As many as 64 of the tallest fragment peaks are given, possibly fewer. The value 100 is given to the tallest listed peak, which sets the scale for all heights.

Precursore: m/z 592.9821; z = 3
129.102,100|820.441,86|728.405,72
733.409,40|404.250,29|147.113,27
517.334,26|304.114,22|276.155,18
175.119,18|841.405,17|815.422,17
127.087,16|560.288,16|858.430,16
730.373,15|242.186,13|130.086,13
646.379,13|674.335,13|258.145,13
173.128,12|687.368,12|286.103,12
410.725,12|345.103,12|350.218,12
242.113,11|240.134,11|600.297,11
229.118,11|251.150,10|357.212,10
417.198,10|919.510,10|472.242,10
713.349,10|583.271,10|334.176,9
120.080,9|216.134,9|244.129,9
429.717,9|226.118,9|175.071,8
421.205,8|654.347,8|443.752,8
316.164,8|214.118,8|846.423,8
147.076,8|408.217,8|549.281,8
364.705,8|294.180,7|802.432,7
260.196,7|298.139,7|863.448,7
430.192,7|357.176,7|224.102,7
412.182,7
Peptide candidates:
1. (carb)-SKDKLDQVSSEIKEK [confident]
Mods: carbamylation on the N-terminus
Elemental formula: C74H129N21O29
Monoisotopic mass: 1775.9265 Da
Mass error: -1.1 ppm
Bonds covered: 9 of 14
Source protein: Very-long-chain 3-oxoacyl-CoA reductase (HSD17B12, Q53GQ0)
Residues: 83-97
Neutral mass: 1775.924 Da
Residues the ladder does not order: S1-D6
Peak identities: y1 = 147.11, y2 = 276.16, y3 = 404.25, y4 = 517.33, y5 = 646.38, y6 = 733.41, y7 = 820.44, y7²⁺ = 410.73, y8 = 919.51, b6 = 730.37, b7 = 858.43, b7²⁺ = 429.72, y1-H2O = 129.10, y1-NH3 = 130.09, y2-H2O = 258.15, y7-H2O = 802.43, b2-NH3 = 242.11, b6-NH3 = 713.35, b6-NH3²⁺ = 357.18, b7-NH3 = 841.41, b7-NH3²⁺ = 421.21, SS-CO internal = 147.08, SS internal = 175.07, KD-CO internal = 216.13, LD internal = 229.12, KL internal = 242.19, KD internal = 244.13, SSE-H2O internal = 286.10, SSE internal = 304.11, DKL internal = 357.21, SSEI internal = 417.20, DQVS internal = 430.19, DKLD internal = 472.24

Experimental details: The analysed material came from Homo sapiens. Experimental condition: clinical group: histologically normal; time: fetal; material: ovary; extract: basic reversed-phase peptide fractionation; method: basic reversed-phase fractionation, LTQ Orbitrap Elite; fraction: 21. The protease used was trypsin. Dissociation method: HCD.